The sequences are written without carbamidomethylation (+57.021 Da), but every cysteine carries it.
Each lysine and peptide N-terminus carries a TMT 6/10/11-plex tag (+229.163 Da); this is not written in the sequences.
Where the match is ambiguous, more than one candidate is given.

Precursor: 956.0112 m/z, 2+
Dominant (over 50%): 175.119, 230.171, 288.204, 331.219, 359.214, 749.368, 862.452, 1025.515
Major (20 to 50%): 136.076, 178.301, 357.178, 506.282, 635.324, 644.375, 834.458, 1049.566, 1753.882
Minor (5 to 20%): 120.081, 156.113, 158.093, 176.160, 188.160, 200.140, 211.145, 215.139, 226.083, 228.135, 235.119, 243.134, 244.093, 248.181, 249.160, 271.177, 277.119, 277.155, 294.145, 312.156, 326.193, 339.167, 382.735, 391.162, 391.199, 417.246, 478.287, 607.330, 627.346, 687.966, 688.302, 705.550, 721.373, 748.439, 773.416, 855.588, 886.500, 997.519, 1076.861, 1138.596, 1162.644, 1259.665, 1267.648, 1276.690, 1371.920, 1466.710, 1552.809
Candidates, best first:
1. EFENLYIENLELR (confidence 99%)
Molecular formula: C84[13C]4H136N19[15N]O27 | Monoisotopic mass: 1909.9988 Da | Precursor mass error: +4.7 ppm | Cleavages seen: 11 of 12 | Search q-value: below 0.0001
Annotated peaks:
175.119	y1
288.204	y2
417.246	y3
644.375	y5
773.416	y6
886.500	y7
1049.566	y8
1162.644	y9
1276.690	y10
1552.809	y12
359.214	b1
506.282	b2
635.324	b3
749.368	b4
862.452	b5
1025.515	b6
1138.596	b7
1267.648	b8
158.093	y1-NH3
271.177	y2-NH3
627.346	y5-NH3
1259.665	y10-NH3
331.219	a1
478.287	a2
607.330	a3
721.373	a4
834.458	a5
997.519	a6
200.140	int NL-CO
215.139	int IE-CO
226.083	int EN-H2O
228.135	int NL
243.134	int IE
244.093	int EN
249.160	int LY-CO
277.119	int FE
277.155	int LY
339.167	int ENL-H2O
357.178	int ENL
391.162	int FEN
391.199	int NLY
120.081	F immonium
136.076	Y immonium
230.171	intact tag

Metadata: The sample was sourced from Mus musculus. Sample conditions: material: spinal cord, Triton X-100 insoluble fraction; extract: 0.5% Triton X-100 insoluble fraction. Proteins were cut into peptides with trypsin. Instrument used: Orbitrap Fusion Lumos.